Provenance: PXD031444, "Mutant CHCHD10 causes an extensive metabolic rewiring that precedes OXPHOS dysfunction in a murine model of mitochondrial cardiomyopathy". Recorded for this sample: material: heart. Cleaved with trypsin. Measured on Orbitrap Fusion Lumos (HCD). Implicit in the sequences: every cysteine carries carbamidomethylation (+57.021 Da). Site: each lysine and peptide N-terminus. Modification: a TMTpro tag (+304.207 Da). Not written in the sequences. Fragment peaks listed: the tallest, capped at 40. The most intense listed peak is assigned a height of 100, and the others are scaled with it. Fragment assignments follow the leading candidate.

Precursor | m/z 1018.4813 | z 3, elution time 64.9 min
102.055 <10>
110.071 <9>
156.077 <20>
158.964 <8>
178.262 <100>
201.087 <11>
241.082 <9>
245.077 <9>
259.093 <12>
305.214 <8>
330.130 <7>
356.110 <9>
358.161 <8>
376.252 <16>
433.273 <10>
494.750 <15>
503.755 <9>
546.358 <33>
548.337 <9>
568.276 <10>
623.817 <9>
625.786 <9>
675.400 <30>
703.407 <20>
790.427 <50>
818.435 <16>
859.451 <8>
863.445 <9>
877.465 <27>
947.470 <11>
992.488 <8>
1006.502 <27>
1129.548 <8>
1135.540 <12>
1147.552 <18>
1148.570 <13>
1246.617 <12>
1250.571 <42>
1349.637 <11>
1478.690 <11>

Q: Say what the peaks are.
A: 790.427: b5, 1250.571: b9, 546.358: b3, 675.400: b4, 1006.502: b7, 877.465: b6, 156.077: y1, 703.407: y3, 1147.552: y7, 818.435: y4, 376.252: b1, 1135.540: b8, 259.093: internal EE, 1246.617: y8, 201.087: internal EA, 947.470: y5, 1349.637: b10, 1478.690: b11, 433.273: b2, 102.055: imm. E, 241.082: internal EE-H2O, 548.337: internal DK, 623.817: y8 2+, 110.071: imm. H, 245.077: internal ED, 305.214: intact tag, 358.161: internal LED, 859.451: b6-H2O, 1129.548: y7-H2O, 330.130: internal EEA

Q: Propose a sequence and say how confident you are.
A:
1. AGLEDSEEDVEEAEVEAEDKDH, probability 0.99

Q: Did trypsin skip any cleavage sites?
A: Missed cleavages: 1; C-terminal to K20.

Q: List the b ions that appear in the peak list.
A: b1, b2, b3, b4, b5, b6, b7, b8, b9, b10 and b11.

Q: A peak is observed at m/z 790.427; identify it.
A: That's b5 at m/z 790.427, in other words the first 5 residues (AGLED), charge 1+.

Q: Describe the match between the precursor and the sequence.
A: With a calculated m/z of 1018.4783, the error comes to +3.0 ppm.